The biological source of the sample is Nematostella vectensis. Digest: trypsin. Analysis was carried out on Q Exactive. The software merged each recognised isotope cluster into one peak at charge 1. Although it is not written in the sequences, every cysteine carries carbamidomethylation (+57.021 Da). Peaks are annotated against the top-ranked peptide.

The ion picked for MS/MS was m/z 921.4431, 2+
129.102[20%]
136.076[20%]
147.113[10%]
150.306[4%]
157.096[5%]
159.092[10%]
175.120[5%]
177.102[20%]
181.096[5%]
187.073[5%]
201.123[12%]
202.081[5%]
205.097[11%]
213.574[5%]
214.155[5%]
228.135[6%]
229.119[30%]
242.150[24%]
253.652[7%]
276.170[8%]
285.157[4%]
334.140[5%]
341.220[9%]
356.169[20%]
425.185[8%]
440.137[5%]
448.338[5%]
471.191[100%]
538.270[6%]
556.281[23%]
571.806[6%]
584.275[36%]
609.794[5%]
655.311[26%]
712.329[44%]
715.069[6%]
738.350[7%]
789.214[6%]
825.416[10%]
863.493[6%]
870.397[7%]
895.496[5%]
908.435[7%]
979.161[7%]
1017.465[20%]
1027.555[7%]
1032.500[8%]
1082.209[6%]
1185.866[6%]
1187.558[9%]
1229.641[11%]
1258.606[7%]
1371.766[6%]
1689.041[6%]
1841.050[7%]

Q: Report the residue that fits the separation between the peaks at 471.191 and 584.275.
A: Delta = 113.084; match: leucine or isoleucine (L/I) (residue mass 113.084).

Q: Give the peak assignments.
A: 177.10 (internal GF-CO), 187.07 (internal EG), 201.12 (internal LD-CO), 205.10 (internal GF), 229.12 (internal LD), 242.15 (internal IAG), 276.17 (internal FK), 334.14 (internal FEG), 471.19 (b4+), 556.28 (a5+), 584.28 (b5+), 655.31 (b6+), 712.33 (b7+), 825.42 (b8+), 870.40 (y8+), 1017.47 (y9+), 1187.56 (y11+), 1258.61 (y12+)

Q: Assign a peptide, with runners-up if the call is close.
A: [-17.0265]-QMLDIAGIFKEFEGFGG
Certainty: confident
Other contenders: nothing close

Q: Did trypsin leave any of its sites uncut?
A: Missed after K10; count 1.

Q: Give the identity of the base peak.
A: That peak, m/z 471.191, is b4+: the first 4 residues (QMLD), charge 1+.

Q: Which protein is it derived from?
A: 4-hydroxy-2-oxoglutarate aldolase, mitochondrial (NEMVEDRAFT_v1g82674, A7RIM3), residues 281 to 297.

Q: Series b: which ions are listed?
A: b4, b5, b6, b7 and b8.